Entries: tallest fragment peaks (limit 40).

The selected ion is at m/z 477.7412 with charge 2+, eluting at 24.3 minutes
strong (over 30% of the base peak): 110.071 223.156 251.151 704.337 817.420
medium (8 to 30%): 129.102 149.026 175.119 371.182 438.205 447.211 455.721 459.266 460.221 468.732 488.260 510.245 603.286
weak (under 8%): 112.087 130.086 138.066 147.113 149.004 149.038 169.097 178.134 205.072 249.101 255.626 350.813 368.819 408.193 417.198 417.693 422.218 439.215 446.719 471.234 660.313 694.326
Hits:
1. HITDQQGR 99%
Precursor mass error: -0.0 ppm; Intensity explained: 65%; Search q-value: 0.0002; Source protein: Krev interaction trapped protein 1 (KRIT1, O00522); Stretches of unproven order: Q5-G7
Marked peaks:
| m/z | ion |
|---|---|
| 110.071 | H immonium |
| 112.087 | R-NH3 immonium |
| 175.119 | y1 |
| 223.156 | a2 |
| 251.151 | b2 |
| 468.732 | precursor-H2O²⁺ |
| 471.234 | y4-NH3 |
| 488.260 | y4 |
| 603.286 | y5 |
| 704.337 | y6 |
| 817.420 | y7 |

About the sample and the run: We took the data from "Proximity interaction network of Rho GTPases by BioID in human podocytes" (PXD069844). The sample derives from Homo sapiens. Sample conditions: material: immortalized podocytes, streptavidin pulldown; treatment: BioID bait Rac1; genotype: wild type. The proteins underwent trypsin digestion. The instrument was Orbitrap Fusion.